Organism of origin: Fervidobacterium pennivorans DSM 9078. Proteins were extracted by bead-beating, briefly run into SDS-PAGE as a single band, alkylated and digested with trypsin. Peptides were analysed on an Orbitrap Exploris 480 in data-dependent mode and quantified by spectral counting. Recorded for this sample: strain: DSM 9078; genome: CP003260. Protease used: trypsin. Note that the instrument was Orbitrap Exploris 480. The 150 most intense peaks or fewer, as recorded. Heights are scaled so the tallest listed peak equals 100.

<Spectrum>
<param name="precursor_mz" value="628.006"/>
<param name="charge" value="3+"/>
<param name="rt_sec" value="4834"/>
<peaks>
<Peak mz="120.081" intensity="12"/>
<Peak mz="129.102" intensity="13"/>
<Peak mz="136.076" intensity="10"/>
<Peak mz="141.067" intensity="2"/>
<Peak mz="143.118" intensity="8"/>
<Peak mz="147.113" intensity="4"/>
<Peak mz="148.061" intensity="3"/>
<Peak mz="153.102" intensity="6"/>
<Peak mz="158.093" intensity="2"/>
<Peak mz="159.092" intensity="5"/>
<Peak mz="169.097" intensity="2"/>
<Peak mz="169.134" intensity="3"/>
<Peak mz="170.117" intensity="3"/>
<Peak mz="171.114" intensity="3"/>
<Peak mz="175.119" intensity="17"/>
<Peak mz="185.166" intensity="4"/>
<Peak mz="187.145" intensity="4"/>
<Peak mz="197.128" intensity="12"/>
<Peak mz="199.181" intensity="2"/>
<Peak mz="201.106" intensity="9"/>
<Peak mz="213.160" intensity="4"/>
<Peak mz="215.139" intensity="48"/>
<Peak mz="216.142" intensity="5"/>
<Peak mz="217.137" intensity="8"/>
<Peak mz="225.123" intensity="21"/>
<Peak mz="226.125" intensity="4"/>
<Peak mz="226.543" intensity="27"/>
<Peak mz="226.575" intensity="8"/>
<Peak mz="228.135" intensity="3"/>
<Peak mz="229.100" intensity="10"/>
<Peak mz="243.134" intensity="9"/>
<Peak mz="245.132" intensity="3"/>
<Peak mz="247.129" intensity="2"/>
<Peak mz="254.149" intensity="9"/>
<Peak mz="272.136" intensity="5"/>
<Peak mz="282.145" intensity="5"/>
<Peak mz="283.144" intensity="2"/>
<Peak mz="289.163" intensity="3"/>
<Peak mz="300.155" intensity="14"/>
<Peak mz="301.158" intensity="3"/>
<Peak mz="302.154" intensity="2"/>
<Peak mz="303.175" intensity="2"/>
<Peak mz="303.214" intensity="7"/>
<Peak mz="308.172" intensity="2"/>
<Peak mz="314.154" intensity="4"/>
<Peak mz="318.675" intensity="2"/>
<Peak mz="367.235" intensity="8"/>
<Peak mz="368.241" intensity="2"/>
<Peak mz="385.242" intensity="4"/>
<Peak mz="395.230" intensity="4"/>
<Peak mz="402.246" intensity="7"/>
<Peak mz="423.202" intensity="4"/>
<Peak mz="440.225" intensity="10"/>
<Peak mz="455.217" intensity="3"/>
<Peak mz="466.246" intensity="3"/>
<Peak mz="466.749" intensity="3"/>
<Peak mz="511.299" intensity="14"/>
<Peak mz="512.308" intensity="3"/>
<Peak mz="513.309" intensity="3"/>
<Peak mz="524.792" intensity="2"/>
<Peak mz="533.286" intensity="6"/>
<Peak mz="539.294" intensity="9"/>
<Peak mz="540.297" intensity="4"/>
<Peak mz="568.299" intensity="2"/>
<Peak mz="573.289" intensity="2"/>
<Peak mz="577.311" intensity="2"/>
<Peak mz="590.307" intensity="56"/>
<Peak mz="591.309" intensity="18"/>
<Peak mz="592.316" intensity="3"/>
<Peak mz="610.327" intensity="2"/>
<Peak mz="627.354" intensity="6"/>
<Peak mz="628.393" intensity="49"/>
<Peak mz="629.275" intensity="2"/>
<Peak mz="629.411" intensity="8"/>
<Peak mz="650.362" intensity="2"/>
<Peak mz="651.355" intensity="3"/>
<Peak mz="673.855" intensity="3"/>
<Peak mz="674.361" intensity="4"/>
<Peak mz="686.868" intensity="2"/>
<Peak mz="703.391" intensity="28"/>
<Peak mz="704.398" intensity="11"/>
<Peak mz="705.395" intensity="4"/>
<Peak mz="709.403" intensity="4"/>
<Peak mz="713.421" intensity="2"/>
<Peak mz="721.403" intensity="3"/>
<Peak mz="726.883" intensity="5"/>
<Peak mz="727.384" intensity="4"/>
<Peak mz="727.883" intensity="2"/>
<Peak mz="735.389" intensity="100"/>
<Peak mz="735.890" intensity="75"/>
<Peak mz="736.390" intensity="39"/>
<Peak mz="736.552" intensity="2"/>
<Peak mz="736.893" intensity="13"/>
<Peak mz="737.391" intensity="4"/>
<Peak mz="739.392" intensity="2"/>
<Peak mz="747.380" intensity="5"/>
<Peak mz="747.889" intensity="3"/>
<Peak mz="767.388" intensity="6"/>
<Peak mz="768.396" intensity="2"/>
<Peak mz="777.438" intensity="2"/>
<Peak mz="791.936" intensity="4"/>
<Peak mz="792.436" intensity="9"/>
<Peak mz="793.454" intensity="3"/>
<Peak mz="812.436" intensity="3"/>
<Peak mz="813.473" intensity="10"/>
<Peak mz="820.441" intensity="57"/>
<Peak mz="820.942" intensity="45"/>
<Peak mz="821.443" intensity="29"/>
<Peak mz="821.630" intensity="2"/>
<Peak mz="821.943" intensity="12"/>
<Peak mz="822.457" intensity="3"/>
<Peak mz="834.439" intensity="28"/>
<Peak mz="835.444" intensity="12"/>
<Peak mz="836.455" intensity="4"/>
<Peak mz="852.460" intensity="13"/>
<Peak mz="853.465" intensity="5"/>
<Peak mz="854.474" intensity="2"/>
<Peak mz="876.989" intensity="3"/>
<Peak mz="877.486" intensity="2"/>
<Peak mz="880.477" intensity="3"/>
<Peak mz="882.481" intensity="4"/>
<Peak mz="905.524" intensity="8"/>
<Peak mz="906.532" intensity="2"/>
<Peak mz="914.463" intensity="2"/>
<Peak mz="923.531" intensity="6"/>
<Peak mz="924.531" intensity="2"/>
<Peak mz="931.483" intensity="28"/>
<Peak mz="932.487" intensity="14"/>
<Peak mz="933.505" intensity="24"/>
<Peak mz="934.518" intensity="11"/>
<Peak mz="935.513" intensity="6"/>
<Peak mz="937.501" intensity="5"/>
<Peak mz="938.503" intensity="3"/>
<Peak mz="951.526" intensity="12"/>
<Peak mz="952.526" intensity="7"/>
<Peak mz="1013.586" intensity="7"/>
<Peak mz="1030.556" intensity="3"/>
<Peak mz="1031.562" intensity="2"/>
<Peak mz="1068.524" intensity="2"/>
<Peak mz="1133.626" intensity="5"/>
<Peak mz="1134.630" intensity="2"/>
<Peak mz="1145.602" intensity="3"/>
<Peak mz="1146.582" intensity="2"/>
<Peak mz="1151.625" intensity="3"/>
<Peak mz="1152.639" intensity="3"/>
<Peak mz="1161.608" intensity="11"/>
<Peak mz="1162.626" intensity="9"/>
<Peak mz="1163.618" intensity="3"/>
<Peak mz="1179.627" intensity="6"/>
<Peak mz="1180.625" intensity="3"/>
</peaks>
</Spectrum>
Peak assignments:
175.12  y(1)
289.16  y(2)
402.25  y(3)
533.29  y(4)
590.31  y(5)
703.39  y(6)
834.44  y(7)
931.48  y(8)
466.25  y(8)^2
1030.56  y(9)
573.29  y(10)^2
651.36  y(11)^2
686.87  y(12)^2
735.39  y(13)^2
791.94  y(14)^2
820.44  y(15)^2
876.99  y(16)^2
243.13  b(2)
300.16  b(3)
852.46  b(8)
951.53  b(9)
524.79  b(10)^2
1179.63  b(11)
158.09  y(1)-NH3
272.14  y(2)-NH3
914.46  y(8)-NH3
726.88  y(13)-NH3^2
225.12  b(2)-H2O
282.15  b(3)-H2O
395.23  b(4)-H2O
933.51  b(9)-H2O
1161.61  b(11)-H2O
215.14  a(2)
923.53  a(9)
1151.63  a(11)
143.12  internal LG-CO
169.10  internal PA
169.13  internal VP-CO
171.11  internal LG
197.13  internal VP
201.11  internal PM-CO
217.14  internal MI-CO
228.14  internal IN
229.10  internal PM
245.13  internal MI
302.15  internal MIG
440.23  internal PARD
539.29  internal PARDV
216.14  a(2) M+1
226.13  b(2)-H2O M+1
301.16  b(3) M+1
466.75  y(8)^2 M+1
540.30  internal PARDV M+1
591.31  y(5) M+1
592.32  y(5) M+2
704.40  y(6) M+1
705.40  y(6) M+2
727.38  y(13)-NH3^2 M+1
727.88  y(13)-NH3^2 M+2
735.89  y(13)^2 M+1
736.39  y(13)^2 M+2
736.89  y(13)^2 M+3
820.94  y(15)^2 M+1
821.44  y(15)^2 M+2
821.94  y(15)^2 M+3
835.44  y(7) M+1
853.47  b(8) M+1
854.47  b(8) M+2
877.49  y(16)^2 M+1
924.53  a(9) M+1
932.49  y(8) M+1
952.53  b(9) M+1
1031.56  y(9) M+1
1152.64  a(11) M+1
1180.63  b(11) M+1
Proposed peptide: ELGLPARDVPMIGMINR
Estimated probability: 99%
Modifications: none
Molecular formula: C81H140N24O23S2
Matched intensity: 70%
Bond coverage: 16 of 16
Protein match: Glycogen synthase (glgA, H9UAQ9)
Protein positions: 290-306
Species: Fervidobacterium pennivorans
Observed mass: 1880.996 Da
Order not shown by the fragments: none